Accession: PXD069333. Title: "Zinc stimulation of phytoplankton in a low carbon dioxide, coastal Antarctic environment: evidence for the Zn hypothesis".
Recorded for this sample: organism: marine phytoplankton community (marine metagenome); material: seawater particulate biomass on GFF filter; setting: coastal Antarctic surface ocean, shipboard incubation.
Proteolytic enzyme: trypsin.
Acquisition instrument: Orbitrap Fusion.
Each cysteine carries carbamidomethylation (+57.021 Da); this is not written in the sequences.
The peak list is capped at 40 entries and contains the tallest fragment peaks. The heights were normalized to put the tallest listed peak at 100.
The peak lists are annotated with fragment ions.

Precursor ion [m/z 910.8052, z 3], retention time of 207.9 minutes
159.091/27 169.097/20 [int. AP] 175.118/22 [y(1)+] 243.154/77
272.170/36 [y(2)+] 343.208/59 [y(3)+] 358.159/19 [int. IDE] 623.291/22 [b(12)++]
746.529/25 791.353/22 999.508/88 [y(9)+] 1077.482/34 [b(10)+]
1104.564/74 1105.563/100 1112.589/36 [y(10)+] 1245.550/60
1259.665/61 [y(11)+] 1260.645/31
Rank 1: TAFDKAEENAPAIIFIDEIDAIAPR - strong
Modifications: none
Formula: C123H192N30O40
Calculated monoisotopic mass: 2729.3912 Da
Precursor error: +0.9 ppm
Bond coverage: 8 of 24
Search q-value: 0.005